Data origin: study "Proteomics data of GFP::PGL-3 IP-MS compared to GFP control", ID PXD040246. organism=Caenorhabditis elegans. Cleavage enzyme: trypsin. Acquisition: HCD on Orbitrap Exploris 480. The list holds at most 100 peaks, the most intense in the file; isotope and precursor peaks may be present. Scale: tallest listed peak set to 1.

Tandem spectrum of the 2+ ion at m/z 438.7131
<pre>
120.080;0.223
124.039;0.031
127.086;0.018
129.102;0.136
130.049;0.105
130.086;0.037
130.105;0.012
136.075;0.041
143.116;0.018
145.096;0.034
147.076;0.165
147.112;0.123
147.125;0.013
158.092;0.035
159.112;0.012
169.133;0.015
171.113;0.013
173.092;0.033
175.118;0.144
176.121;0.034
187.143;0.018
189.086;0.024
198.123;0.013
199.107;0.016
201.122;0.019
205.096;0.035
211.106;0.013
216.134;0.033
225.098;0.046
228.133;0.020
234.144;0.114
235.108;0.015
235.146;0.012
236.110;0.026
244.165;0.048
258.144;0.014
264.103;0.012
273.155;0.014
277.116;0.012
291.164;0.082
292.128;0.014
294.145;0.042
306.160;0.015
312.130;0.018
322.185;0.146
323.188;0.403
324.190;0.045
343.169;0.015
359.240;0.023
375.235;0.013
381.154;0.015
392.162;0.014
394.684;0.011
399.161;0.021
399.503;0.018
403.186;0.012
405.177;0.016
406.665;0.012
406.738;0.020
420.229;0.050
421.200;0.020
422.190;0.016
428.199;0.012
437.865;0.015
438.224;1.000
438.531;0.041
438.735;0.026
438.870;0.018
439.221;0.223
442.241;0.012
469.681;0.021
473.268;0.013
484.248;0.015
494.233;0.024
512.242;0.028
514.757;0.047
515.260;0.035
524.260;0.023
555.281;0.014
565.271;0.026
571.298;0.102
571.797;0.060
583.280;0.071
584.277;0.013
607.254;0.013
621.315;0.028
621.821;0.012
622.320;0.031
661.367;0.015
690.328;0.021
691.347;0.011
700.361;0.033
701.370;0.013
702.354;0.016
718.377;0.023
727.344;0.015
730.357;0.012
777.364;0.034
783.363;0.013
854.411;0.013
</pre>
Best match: SHSSLAFQ (prob. 99%)
Molecular formula: C38H57N11O13; Matched intensity: 17%; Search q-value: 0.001; Protein: Partner of xrn-2 protein 1 (paxt-1, Q21738); Organism: Caenorhabditis elegans; Order not shown by the fragments: S1-H2
What each peak is:
| m/z | ion |
|---|---|
| 120.08 | imm F |
| 130.05 | y1-NH3 |
| 147.08 | y1 |
| 225.10 | b2 |
| 277.12 | y2-NH3 |
| 294.15 | y2 |
| 312.13 | b3 |
| 381.15 | b4-H2O |
| 399.16 | b4 |
| 484.25 | a5 |
| 494.23 | b5-H2O |
| 512.24 | b5 |
| 565.27 | b6-H2O |
| 583.28 | b6 |
| 702.35 | a7 |
| 730.36 | b7 |